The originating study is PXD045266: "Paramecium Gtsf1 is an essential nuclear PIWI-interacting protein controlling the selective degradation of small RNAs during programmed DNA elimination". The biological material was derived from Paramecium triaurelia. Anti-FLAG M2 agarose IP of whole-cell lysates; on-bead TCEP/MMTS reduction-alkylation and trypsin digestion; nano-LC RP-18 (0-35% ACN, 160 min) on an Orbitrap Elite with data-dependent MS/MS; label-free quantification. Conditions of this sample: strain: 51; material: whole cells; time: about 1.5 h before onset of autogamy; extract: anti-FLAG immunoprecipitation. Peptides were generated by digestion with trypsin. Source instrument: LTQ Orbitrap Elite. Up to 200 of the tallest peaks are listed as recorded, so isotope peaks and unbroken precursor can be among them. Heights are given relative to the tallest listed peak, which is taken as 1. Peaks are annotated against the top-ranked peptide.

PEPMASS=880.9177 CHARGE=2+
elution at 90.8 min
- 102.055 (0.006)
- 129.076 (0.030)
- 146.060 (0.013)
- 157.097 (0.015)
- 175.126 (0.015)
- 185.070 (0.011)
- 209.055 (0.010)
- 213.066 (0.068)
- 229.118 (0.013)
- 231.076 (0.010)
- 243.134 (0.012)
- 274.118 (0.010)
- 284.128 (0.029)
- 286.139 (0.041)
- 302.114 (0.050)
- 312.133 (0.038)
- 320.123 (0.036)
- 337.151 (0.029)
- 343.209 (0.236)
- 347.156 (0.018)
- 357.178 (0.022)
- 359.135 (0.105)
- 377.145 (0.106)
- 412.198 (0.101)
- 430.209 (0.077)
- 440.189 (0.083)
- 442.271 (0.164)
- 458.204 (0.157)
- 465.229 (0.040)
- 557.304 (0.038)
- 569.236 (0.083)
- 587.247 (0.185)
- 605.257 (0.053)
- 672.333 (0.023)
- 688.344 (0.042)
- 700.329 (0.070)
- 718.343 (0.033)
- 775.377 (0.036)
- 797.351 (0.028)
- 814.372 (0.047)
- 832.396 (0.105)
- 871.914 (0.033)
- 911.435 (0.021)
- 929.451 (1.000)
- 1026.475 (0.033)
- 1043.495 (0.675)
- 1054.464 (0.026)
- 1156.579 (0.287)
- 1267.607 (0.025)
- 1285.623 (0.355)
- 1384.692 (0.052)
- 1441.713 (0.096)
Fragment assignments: 343.21 is y(3) +PAR, 557.30 is y(5) +DV, 688.34 is y(6) +M, 775.38 is y(7) +S, 465.23 is y(9)++ +PG, 1043.50 is y(10) +N, 1156.58 is y(11) +I, 1285.62 is y(12) +E, 1384.69 is y(13) +V, 1441.71 is y(14) +G, 320.12 is b(2) +EW[Trp->Kynurenin], 377.15 is b(3) +G, 605.26 is b(5) +VE, 718.34 is b(6) +I, 1026.48 is y(10)-NH3, 1267.61 is y(12)-H2O, 302.11 is b(2)-H2O, 359.14 is b(3)-H2O, 458.20 is b(4)-H2O, 587.25 is b(5)-H2O, 700.33 is b(6)-H2O, 814.37 is b(7)-H2O, 911.44 is b(8)-H2O, 102.06 is a(1), 871.91 is prec-H2O++, 157.10 is GV internal, 229.12 is VE internal, 243.13 is EI internal, 286.14 is GVE internal, 357.18 is EIN internal
Ranked matches:
- EW[Trp->Kynurenin]GVEINPGSMDVPAR (highly likely)
Modified residues: oxidation to kynurenine on W2 | Molecular formula: C75H117N21O26S | Precursor mass error: +0.5 ppm | Intensity explained: 60% | Backbone bonds with an ion: 10 of 15 | Order not fixed by the main ion series: E1-W2, P8-G9, D12-V13, P14-R16